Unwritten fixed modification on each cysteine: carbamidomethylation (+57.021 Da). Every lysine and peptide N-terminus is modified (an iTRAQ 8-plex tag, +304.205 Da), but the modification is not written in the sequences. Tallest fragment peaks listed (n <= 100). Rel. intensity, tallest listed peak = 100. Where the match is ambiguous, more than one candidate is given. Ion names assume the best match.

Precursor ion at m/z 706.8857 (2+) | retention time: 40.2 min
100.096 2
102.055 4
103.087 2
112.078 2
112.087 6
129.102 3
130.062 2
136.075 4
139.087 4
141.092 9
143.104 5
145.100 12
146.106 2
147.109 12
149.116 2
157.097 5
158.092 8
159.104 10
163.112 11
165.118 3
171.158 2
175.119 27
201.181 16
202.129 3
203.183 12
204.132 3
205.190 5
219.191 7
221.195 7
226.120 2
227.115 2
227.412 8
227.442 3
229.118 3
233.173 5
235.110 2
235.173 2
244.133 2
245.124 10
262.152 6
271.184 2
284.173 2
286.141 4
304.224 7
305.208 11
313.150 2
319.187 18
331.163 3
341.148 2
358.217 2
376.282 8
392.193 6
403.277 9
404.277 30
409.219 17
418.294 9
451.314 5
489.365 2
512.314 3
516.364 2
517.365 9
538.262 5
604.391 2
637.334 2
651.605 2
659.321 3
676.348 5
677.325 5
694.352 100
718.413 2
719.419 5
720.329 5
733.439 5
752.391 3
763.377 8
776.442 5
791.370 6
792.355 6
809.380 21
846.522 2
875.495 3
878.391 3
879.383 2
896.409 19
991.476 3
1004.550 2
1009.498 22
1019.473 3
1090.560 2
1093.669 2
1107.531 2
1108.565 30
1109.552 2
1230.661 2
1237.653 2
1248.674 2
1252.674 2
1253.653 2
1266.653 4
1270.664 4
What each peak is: y1 +R at 175.119; y2 +S at 262.152; y3 +F at 409.219; y4 +E at 538.262; y5 +V at 637.334; y6 +G at 694.352; y7 +N(deam) at 809.380; y8 +S at 896.409; y9 +L at 1009.498; b1 +V at 404.277; b2 +L at 517.365; b3 +S at 604.391; b4 +N(deam) at 719.419; b5 +G at 776.442; b7 +VE at 1004.550; y1-NH3 at 158.092; y2-NH3 at 245.124; y3-NH3 at 392.193; y6-H2O at 676.348; y6-NH3 at 677.325; y7-H2O at 791.370; y7-NH3 at 792.355; y8-H2O at 878.391; y8-NH3 at 879.383; y9-H2O at 991.476; a1 at 376.282; a2 at 489.365; internal-GV-CO at 129.102; internal-GV at 157.097; internal-VE at 229.118; internal-FS at 235.110; internal-GVE at 286.141; immonium E at 102.055; immonium R-NH3 at 112.087
Top candidate: VLSN(deam)GVEFSR
Est. probability: 0.99
Modified residues: deamidation on N4
Precursor error: -3.2 ppm
Measured neutral mass: 1411.757 Da

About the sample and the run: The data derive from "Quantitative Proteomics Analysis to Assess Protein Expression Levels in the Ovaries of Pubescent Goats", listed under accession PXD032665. This sample is of Capra hircus origin. Experimental condition: strain: Anhui white goat; material: ovary; itraq mix: prepubertal and pubertal ovaries. Proteins were subjected to digestion with trypsin. The data come from Q Exactive HF.